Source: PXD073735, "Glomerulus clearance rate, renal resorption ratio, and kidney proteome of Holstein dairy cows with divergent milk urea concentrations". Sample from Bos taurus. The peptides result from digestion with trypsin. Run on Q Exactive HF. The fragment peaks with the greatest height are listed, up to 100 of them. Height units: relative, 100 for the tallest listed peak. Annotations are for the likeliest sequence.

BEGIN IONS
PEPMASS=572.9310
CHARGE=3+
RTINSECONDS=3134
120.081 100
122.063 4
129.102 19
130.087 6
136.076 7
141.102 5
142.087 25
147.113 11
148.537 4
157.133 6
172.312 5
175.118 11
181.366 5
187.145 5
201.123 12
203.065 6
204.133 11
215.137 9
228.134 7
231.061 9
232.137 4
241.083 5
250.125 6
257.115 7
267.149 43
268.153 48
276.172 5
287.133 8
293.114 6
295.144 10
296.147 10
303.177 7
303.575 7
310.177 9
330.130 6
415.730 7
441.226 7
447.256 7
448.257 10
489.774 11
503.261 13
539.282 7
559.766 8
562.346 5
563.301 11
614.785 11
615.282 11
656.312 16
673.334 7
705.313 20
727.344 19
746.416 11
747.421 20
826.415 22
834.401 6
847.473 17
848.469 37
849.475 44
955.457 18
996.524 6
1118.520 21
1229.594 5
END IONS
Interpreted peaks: Imm-Y = 136.076; b1+ = 142.087; y1+ = 175.118; b2+ = 257.115; y2-NH3+ = 287.133; DDV internal = 330.130; y3+ = 441.226; y9++ = 559.766; y10-H2O++ = 614.785; y10-NH3++ = 615.282; y5+ = 656.312; y11++ = 673.334; y6+ = 727.344; y7+ = 826.415; y8+ = 955.457; y9+ = 1118.520
Matches:
1. (ac)-VDDVQYEVASQHER	near certain
PTMs: acetylation on the N-terminus; Molecular formula: C72H109N21O28; Calculated mass: 1715.7751 Da; Observed mass: 1715.771 Da